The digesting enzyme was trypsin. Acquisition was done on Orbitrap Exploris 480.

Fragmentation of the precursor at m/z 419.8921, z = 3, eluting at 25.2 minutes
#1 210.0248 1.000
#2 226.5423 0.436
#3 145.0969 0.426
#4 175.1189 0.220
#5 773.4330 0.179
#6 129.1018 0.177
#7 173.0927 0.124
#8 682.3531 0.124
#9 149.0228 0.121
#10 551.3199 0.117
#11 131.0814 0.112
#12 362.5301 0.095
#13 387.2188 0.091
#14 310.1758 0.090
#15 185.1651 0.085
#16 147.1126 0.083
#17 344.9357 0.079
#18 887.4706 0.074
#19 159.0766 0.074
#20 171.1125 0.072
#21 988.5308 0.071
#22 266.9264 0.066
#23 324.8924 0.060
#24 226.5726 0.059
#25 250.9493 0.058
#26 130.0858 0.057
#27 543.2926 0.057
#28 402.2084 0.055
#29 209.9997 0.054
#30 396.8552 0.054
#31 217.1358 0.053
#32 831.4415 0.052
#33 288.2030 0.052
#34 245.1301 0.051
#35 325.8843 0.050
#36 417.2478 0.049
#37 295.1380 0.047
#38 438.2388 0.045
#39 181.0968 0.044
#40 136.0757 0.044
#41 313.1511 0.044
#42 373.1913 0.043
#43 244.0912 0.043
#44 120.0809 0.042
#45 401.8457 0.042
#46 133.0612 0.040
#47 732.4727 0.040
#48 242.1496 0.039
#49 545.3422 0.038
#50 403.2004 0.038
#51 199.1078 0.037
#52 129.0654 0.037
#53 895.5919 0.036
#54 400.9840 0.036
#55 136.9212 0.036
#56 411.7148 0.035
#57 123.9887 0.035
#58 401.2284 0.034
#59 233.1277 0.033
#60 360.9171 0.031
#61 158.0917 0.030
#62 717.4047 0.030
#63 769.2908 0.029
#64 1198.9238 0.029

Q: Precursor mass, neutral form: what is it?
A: A neutral mass of 1256.654 Da follows from (m/z − 1.00728) × 3.

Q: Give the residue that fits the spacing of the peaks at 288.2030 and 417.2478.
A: Here the gap is 129.0448, a match for glutamate (E) with its residue mass of 129.0426.

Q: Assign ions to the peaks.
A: 145.0969 -> a_2, 158.0917 -> y_1-NH3, 173.0927 -> b_2, 175.1189 -> y_1, 242.1496 -> a_3, 288.2030 -> y_2, 295.1380 -> PTN-H2O internal, 313.1511 -> PTN internal, 362.5301 -> y_9+++, 387.2188 -> y_6++, 417.2478 -> y_3, 543.2926 -> y_9++, 545.3422 -> y_4, 773.4330 -> y_6, 887.4706 -> y_7, 988.5308 -> y_8

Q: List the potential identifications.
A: TAPTNPMKELR [secure, 99%]